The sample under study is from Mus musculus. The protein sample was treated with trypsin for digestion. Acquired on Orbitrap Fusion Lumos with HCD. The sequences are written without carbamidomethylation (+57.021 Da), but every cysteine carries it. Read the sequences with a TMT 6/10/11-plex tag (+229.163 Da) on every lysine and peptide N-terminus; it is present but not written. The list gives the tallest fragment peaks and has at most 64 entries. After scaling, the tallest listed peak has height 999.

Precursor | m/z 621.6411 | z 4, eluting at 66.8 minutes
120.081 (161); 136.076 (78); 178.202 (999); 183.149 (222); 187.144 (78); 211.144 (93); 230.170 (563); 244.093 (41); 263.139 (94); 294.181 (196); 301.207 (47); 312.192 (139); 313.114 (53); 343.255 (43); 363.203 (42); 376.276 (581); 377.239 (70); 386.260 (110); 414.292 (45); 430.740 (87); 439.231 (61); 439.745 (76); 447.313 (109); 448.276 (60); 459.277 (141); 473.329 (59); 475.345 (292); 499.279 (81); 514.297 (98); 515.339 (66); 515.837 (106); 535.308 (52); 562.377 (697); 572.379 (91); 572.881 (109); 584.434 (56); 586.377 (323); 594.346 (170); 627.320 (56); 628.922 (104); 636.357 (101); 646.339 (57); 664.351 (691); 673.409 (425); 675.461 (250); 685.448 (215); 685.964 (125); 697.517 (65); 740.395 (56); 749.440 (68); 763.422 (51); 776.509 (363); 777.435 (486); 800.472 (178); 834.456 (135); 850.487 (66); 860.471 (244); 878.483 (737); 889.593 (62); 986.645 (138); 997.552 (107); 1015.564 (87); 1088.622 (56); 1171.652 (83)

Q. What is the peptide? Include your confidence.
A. ALTAVDQSVLLLKPEAK
Confidence: almost certain

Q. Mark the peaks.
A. tag ion 230.170; b1+ 301.207; y1+ 376.276; b2+ 414.292; y2+ 447.313; b3+ 515.339; y5++ 515.837; y6++ 572.379; y6++ iso1 572.881; internal LLK 584.434; b4+ 586.377; y7++ 628.922; y4+ 673.409; b5+ 685.448; internal LLLK 697.517; b6+ 800.472; b8-H2O+ 997.552; b8+ 1015.564

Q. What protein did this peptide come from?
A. Pregnancy zone protein (Pzp, Q61838), residues 595 to 611.

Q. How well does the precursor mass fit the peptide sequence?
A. Error in ppm: +0.4 (calculated m/z 621.6409).

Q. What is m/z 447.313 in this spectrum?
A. The signal at m/z 447.313 corresponds to y2+, namely the last 2 residues (AK), charge 1+.